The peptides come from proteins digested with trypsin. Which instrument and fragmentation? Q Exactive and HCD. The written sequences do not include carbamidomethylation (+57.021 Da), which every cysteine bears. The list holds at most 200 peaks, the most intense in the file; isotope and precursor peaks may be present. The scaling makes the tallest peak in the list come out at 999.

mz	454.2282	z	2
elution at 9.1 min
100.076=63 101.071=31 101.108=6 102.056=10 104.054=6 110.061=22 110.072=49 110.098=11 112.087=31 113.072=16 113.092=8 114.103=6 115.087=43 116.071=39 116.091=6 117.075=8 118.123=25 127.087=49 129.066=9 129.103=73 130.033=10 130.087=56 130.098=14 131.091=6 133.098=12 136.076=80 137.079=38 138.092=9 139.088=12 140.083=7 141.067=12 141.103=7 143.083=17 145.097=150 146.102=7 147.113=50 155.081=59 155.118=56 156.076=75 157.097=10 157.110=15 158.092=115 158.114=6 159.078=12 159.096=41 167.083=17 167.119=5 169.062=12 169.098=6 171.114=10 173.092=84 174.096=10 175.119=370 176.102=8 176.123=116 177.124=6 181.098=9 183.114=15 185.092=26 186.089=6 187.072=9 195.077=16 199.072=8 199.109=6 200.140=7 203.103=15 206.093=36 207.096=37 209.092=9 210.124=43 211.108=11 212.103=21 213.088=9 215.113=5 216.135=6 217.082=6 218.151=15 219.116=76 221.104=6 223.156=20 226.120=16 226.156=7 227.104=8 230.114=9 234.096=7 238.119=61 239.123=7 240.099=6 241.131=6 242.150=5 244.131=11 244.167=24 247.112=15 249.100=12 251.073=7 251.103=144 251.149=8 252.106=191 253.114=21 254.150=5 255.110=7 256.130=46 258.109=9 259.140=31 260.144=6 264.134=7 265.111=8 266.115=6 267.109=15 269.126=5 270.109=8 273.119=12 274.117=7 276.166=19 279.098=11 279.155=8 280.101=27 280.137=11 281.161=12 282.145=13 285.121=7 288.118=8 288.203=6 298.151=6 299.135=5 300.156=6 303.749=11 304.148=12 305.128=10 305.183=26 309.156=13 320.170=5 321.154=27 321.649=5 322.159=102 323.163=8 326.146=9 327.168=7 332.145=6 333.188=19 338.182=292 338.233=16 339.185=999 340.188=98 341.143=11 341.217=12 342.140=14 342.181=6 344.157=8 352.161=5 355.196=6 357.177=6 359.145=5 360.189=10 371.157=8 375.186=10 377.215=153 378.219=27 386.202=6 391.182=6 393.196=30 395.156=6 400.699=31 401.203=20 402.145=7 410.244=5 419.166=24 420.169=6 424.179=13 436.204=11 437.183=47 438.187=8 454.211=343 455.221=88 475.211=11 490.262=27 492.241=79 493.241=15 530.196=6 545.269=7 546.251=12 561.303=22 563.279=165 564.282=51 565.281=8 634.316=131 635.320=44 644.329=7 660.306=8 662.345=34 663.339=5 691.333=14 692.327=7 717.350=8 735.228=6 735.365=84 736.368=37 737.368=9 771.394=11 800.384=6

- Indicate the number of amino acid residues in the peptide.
  Number of residues: 9.

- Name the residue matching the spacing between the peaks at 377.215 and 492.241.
  The interval measures 115.026 and matches aspartate (D), residue mass 115.027.

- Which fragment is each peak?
  - 175.119: y1 +R
- 276.166: y2 +T
- 377.215: y3 +T
- 492.241: y4 +D
- 563.279: y5 +A
- 282.145: y5++
- 634.316: y6 +A
- 735.365: y7 +T
- 173.092: b2 +AT
- 157.110: y1-H2O
- 158.092: y1-NH3
- 259.140: y2-NH3
- 360.189: y3-NH3
- 475.211: y4-NH3
- 545.269: y5-H2O
- 546.251: y5-NH3
- 717.350: y7-H2O
- 155.081: b2-H2O
- 256.130: b3-H2O
- 327.168: b4-H2O
- 145.097: a2
- 226.120: int. TAA-H2O
- 244.131: int. TAA
- 258.109: int. AAD
- 270.109: int. ADT-H2O
- 288.118: int. ADT
- 112.087: imm(R-NH3)
- 113.092: imm(R-NH3) isotope
- 146.102: a2 isotope
- 174.096: b2 isotope
- 176.123: y1 isotope
- 177.124: y1 2nd isotope
- 260.144: y2-NH3 isotope
- 378.219: y3 isotope
- 493.241: y4 isotope
- 564.282: y5 isotope
- 565.281: y5 2nd isotope
- 635.320: y6 isotope
- 736.368: y7 isotope
- 737.368: y7 2nd isotope

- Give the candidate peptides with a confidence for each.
  1) ATTAADTTR	secure

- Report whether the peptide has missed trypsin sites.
  No, none.

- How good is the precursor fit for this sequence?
  The error is +1.3 ppm, given a calculated m/z of 454.2276.

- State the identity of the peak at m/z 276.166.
  The ion y2 accounts for m/z 276.166: the last 2 residues (TR), charge 1+.

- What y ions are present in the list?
  y1, y2, y3, y4, y5, y6 and y7.